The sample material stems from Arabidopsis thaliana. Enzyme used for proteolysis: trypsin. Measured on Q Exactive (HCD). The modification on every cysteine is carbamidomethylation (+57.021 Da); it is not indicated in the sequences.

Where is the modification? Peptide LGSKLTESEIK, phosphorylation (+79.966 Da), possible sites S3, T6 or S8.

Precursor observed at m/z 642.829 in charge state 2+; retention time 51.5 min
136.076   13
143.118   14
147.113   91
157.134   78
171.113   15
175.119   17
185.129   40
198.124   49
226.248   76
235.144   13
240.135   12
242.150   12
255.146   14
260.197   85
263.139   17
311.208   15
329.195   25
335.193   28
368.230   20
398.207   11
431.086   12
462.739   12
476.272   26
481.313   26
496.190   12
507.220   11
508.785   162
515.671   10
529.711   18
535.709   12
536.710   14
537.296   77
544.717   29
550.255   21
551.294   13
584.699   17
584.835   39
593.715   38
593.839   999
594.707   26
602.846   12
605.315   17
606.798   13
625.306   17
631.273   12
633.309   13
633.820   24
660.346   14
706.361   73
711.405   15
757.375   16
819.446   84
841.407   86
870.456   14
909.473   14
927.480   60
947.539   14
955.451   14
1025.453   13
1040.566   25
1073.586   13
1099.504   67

Placement on S3 fits y_6 at 706.361, y_7 at 819.446 and y_8 at 947.539; placement on T6 does not. The ions y_4 at 476.272, y_6 at 706.361 and y_7 at 819.446 fit S3 and not S8. Assigned site S3: LGS[+79.9663]KLTESEIK.

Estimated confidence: confident
Annotation:
- 593.839: parent-H3PO4²⁺
- 508.785: y_9-H3PO4²⁺
- 147.113: y_1
- 260.197: y_2
- 819.446: y_7
- 537.296: y_10-H3PO4²⁺
- 706.361: y_6
- 927.480: b_9-H3PO4
- 476.272: y_4
- 481.313: b_5-H3PO4
- 1040.566: b_10-H3PO4
- 633.820: parent-H2O²⁺
- 368.230: b_4-H3PO4
- 605.315: y_5
- 171.113: b_2
- 711.405: b_7-H3PO4
- 143.118: a_2
- 947.539: y_8
- 1025.453: b_9
- 1073.586: y_10-H3PO4
- 240.135: b_3-H3PO4